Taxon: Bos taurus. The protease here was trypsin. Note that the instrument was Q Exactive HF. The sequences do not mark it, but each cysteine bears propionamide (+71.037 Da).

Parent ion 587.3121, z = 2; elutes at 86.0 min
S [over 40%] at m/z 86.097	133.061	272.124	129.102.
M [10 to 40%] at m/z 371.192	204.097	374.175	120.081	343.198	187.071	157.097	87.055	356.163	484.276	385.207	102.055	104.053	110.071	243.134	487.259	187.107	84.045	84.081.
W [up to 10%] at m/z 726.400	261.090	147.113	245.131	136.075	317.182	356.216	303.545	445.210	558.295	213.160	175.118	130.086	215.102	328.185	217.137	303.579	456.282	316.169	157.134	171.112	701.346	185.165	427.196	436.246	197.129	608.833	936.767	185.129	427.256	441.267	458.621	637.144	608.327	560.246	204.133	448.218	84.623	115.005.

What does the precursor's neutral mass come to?
The calculation (m/z − 1.00728) × 2 returns 1172.610 Da.

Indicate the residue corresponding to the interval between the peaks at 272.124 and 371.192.
The spacing comes out at 99.068. That corresponds to valine (V), residue mass 99.068.

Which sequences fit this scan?
GVDVIIEMLAN
Probability: 0.99

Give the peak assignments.
m/z 84.045: E-H2O immonium
m/z 86.097: L/I immonium
m/z 87.055: N immonium
m/z 102.055: E immonium
m/z 104.053: M immonium
m/z 129.102: a2
m/z 133.061: y1
m/z 157.097: b2
m/z 157.134: internal LA-CO
m/z 185.129: internal LA
m/z 185.165: internal VI-CO
m/z 187.071: y2-NH3
m/z 187.107: internal VD-CO
m/z 204.097: y2
m/z 213.160: internal VI
m/z 215.102: internal VD
m/z 217.137: internal ML-CO
m/z 243.134: internal IE
m/z 245.131: internal ML
m/z 261.090: internal EM
m/z 272.124: b3
m/z 316.169: internal MLA
m/z 317.182: y3
m/z 328.185: internal DVI
m/z 343.198: a4
m/z 356.163: internal IEM-H2O
m/z 356.216: internal IIE
m/z 371.192: b4
m/z 374.175: internal IEM
m/z 427.256: internal VDVI
m/z 441.267: internal DVII
m/z 445.210: internal EMLA
m/z 448.218: y4
m/z 456.282: a5
m/z 484.276: b5
m/z 487.259: internal IIEM
m/z 726.400: b7

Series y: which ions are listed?
y1, y2, y3 and y4.

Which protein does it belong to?
Zeta-crystallin (CRYZ, O97764), residues 217 to 227.

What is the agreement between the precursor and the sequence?
Compared with the calculated m/z (587.3128), the error amounts to -1.2 ppm.